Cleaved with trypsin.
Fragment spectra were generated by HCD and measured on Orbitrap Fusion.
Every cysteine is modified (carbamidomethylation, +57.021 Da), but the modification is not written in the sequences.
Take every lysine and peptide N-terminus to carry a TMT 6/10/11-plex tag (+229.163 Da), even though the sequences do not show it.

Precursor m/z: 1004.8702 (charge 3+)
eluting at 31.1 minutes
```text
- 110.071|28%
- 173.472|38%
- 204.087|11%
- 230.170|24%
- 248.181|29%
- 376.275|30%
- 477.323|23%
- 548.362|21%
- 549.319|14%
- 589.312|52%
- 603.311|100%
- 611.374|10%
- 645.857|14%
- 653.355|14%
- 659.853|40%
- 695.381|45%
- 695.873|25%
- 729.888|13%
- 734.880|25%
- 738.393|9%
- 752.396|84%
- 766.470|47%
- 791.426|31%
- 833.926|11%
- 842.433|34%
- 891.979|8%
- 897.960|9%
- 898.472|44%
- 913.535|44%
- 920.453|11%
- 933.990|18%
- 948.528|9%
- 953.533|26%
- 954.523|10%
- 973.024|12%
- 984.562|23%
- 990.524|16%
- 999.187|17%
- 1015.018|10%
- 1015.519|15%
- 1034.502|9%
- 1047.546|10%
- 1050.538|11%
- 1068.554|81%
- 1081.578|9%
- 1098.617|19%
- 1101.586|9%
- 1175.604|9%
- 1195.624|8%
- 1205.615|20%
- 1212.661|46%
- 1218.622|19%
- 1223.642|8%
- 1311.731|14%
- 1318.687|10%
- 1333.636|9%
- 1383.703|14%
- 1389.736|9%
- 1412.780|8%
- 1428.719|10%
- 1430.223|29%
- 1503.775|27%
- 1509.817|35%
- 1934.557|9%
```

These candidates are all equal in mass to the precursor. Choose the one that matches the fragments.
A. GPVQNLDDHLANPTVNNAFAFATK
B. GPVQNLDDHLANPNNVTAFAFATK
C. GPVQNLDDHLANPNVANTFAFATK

A. Series b and y, matched ions: 25 for A, 22 for B and 20 for C.

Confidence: 0.99
Peaks accounted for:
* 110.071 = imm(H)
* 230.170 = cleaved tag
* 376.275 = y(1)+
* 477.323 = y(2)+
* 548.362 = y(3)+
* 603.311 = b(9)++
* 611.374 = b(4)+
* 659.853 = b(10)++
* 695.381 = b(11)++
* 752.396 = b(12)++
* 766.470 = y(5)+
* 842.433 = b(14)-H2O++
* 891.979 = b(15)-H2O++
* 913.535 = y(6)+
* 953.533 = b(7)+
* 973.024 = y(16)++
* 984.562 = y(7)+
* 999.187 = precursor-NH3+++
* 1015.018 = b(17)++
* 1015.519 = b(17)++ isotope
* 1050.538 = b(18)++
* 1068.554 = b(8)+
* 1081.578 = y(8)-NH3+
* 1098.617 = y(8)+
* 1195.624 = y(9)-NH3+
* 1205.615 = b(9)+
* 1212.661 = y(9)+
* 1311.731 = y(10)+
* 1318.687 = b(10)+
* 1389.736 = b(11)+
* 1412.780 = y(11)+
* 1503.775 = b(12)+
* 1509.817 = y(12)+